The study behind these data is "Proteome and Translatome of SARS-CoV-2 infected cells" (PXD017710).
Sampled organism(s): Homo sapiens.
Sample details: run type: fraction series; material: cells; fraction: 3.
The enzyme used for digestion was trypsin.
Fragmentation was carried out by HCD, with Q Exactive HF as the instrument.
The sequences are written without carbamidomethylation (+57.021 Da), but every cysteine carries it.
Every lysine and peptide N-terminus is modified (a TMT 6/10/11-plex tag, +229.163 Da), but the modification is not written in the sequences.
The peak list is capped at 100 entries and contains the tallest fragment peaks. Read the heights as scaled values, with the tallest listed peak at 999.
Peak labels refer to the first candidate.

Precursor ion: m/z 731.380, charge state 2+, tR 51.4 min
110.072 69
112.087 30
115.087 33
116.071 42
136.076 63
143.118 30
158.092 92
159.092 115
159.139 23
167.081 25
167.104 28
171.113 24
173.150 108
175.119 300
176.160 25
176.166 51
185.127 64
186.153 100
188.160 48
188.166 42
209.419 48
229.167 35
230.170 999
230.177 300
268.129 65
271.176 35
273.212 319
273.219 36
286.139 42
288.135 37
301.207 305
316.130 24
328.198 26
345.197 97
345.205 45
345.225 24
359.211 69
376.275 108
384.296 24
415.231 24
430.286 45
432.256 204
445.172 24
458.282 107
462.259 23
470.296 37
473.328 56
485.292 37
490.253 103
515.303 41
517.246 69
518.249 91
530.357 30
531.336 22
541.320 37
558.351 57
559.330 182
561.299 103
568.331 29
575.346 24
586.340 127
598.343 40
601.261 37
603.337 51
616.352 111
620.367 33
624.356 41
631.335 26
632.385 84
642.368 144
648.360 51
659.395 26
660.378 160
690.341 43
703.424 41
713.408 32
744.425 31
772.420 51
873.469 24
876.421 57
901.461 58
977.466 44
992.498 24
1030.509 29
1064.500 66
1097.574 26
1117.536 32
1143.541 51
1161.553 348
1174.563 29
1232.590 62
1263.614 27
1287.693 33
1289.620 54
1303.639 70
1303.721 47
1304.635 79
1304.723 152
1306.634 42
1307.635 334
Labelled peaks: 175.119 is y1, 345.225 is y3, 432.256 is y4, 561.299 is y5, 690.341 is y6, 876.421 is y7, 977.466 is y8, 1064.500 is y9, 1161.553 is y10, 301.207 is b1, 485.292 is b3, 586.340 is b4, 772.420 is b5, 901.461 is b6, 1030.509 is b7, 1117.536 is b8, 1174.563 is b9, 158.092 is y1-NH3, 271.176 is y2-NH3, 328.198 is y3-NH3, 415.231 is y4-NH3, 1143.541 is y10-H2O, 568.331 is b4-H2O, 273.212 is a1, 744.425 is a5, 873.469 is a6, 268.129 is int PST-H2O, 286.139 is int PST, 445.172 is int WEE, 601.261 is int PSTWE, 112.087 is imm(R-NH3), 159.092 is imm(W), 230.170 is intact tag
Possible sequences:
- APSTWEESGLR (secure, 99%)
Modifications: only the fixed ones
Theoretical neutral mass: 1460.7462 Da
Matched intensity: 47%
Bonds covered: 10 of 10
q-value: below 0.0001
From protein: rRNA methyltransferase 3, mitochondrial (MRM3, Q9HC36)
Protein positions: 83-93
Organism: Homo sapiens
Stretches of unproven order: none